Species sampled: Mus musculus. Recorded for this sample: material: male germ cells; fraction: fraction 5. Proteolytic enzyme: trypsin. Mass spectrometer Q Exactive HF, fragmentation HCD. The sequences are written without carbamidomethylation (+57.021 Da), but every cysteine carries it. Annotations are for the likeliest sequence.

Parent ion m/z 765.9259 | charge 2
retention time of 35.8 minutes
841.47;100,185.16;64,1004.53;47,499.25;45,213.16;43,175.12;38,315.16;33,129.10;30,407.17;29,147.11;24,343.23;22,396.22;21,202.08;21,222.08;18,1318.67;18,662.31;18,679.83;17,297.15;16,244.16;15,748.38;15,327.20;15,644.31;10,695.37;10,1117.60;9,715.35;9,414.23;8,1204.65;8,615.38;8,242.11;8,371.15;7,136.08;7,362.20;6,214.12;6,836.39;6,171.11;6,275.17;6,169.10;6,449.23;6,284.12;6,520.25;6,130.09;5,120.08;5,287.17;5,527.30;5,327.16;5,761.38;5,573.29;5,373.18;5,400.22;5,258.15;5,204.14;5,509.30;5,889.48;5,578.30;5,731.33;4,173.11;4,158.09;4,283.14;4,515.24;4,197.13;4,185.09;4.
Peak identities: y1-H2O = 129.10, y1-NH3 = 130.09, imm. Y = 136.08, y1 = 147.11, a2 = 185.16, internal-PV = 197.13, internal-NS = 202.08, b2 = 213.16, internal-VN = 214.12, internal-PEG = 284.12, internal-NSL-H2O = 297.15, internal-NSL = 315.16, b3 = 327.20, y3 = 343.23, internal-PEGS = 371.15, b4-H2O = 396.22, b4 = 414.23, internal-PEGSK = 499.25, y6 = 615.38, y8 = 841.47, y9 = 1004.53, y10 = 1117.60, y11 = 1204.65, y12 = 1318.67
Putative peptide: LVNSLYPEGSKPVK (confidence 0.99)
Modified residues: none; Chemical formula: C70H115N17O21; Calculated mass: 1529.8453 Da; Error: -5.3 ppm; Explained intensity: 64%; Cleavages seen: 8 of 13; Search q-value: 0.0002; Protein match: Transgelin (Tagln, P37804); Taxon: Mus musculus; Measured neutral mass: 1529.837 Da